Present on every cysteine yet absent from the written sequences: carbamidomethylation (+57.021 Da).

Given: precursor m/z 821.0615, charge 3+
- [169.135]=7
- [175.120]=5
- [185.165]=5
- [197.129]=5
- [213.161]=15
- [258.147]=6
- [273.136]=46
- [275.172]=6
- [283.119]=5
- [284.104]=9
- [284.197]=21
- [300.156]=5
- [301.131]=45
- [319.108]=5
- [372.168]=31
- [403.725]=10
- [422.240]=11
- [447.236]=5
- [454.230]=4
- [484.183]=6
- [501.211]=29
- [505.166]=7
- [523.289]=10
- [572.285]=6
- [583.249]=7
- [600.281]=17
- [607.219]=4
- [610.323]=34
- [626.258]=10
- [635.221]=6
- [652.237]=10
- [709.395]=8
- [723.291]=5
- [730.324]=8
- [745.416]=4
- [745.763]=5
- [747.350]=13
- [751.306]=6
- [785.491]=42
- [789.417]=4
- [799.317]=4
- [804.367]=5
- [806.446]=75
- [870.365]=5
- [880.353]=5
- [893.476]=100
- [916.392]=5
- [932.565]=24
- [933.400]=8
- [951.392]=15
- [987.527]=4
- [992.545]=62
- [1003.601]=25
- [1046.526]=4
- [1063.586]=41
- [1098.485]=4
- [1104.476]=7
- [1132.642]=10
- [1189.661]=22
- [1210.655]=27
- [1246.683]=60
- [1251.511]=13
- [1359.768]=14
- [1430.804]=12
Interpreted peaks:
* 169.135 = int(PV-CO)
* 197.129 = int(PV)
* 258.147 = y2-NH3
* 273.136 = a2
* 275.172 = y2
* 283.119 = b2-H2O
* 284.104 = b2-NH3
* 300.156 = int(AEV)
* 301.131 = b2
* 319.108 = int(GNM[+15.9949])
* 372.168 = b3
* 403.725 = y7(2+)
* 422.240 = y3
* 447.236 = y8(2+)
* 484.183 = b4-NH3
* 501.211 = b4
* 523.289 = y4
* 572.285 = a5
* 583.249 = b5-NH3
* 600.281 = b5
* 610.323 = y5
* 709.395 = y6
* 730.324 = b6-NH3
* 747.350 = b6
* 789.417 = y7-NH3
* 804.367 = b7
* 806.446 = y7
* 893.476 = y8
* 916.392 = b8-NH3
* 933.400 = b8
* 992.545 = y9
* 1063.586 = y10
* 1104.476 = b10
* 1210.655 = y11
* 1251.511 = b11
Assignment: NWAEVFGEGNM[+15.9949]FAVSPVSTFQK
P(correct): 99%
Next best: nothing close
Modified residues: oxidation on M11; Chemical formula: C112H161N27O34S; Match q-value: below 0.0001; Source protein: Ubiquitin carboxyl-terminal hydrolase 24 (USP24, Q9UPU5); Organism: Homo sapiens; Order not fixed by the main ion series: N1-W2, G9-N10, Q21-K22
Probable second peptide in the scan: VLALGGEAFPSLTVLR (2+, m/z 821.99): y1 175.120, b2 213.161, b3 284.197, y7 785.491, y8 932.565, y9 1003.601, y10 1132.642, y11 1189.661, y12 1246.683, y13 1359.768, y14 1430.804

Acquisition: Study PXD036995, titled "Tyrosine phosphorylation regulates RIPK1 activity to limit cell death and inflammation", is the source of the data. The material is from Homo sapiens. Sample conditions: strain: HEK293T; material: cells; genotype: overexpression of Flag-tagged human RIPK1; treatment: anti-Flag pull-down of Flag-RIPK1; extract: anti-Flag immunoprecipitate, in-gel tryptic digest. Proteins were digested with trypsin. The measurements used Orbitrap Fusion as the mass spectrometer and HCD for fragmentation.